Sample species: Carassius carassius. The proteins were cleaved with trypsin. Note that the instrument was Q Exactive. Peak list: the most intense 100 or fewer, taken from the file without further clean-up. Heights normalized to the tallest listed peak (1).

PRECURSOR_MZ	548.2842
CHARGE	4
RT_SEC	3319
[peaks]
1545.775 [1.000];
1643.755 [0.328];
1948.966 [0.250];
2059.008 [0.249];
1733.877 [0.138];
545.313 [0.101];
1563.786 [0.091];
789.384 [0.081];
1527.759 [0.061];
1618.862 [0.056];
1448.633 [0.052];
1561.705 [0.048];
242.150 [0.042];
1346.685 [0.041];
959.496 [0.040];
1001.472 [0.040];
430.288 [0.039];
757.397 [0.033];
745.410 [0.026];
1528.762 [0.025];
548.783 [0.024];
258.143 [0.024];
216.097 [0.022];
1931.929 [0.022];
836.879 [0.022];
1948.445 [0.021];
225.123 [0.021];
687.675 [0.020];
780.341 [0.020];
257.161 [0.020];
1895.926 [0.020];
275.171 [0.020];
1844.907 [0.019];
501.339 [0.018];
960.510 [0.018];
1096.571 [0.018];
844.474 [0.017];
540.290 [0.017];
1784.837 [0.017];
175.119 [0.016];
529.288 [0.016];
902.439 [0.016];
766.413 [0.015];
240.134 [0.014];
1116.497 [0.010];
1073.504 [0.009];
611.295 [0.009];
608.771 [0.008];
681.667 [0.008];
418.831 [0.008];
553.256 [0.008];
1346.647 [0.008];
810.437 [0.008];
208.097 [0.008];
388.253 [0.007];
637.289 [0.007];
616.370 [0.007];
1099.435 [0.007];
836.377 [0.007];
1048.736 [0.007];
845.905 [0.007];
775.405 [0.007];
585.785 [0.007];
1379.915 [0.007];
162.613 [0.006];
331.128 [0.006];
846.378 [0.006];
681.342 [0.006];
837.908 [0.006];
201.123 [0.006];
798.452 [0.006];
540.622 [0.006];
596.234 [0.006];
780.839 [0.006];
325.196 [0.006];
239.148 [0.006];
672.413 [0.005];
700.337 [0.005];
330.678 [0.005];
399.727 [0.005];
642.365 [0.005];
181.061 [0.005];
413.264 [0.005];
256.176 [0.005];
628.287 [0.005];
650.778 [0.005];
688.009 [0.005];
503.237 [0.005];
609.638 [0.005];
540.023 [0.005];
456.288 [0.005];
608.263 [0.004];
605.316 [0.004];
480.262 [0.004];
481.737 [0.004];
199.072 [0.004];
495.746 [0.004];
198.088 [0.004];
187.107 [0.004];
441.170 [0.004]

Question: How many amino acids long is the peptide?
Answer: 19 amino acid residues.

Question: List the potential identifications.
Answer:
1. LQSQDSGKHLHDVEDLLQK	99%

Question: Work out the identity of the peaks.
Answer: 225.123 = b2-NH3, 242.150 = b2, 257.161 = y2-H2O, 258.143 = y2-NH3, 275.171 = y2, 388.253 = y3, 501.339 = y4, 503.237 = HLHD internal, 540.290 = y14+++, 540.622 = y14+++ 13C, 616.370 = y5, 745.410 = y6, 766.413 = y13++, 836.879 = b15-NH3++, 844.474 = y7, 959.496 = y8, 1096.571 = y9, 1346.647 = b12, 1618.862 = y14, 1733.877 = y15, 1784.837 = b16-H2O, 1844.907 = y16-NH3, 1931.929 = y17-NH3, 1948.966 = y17, 2059.008 = y18-H2O

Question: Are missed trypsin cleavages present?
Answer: 1, after K8.

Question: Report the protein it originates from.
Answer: Spectrin beta chain (LOC113076851, A0A6P6N883, Carassius auratus), residues 554 to 572 (shared; other genes: 1).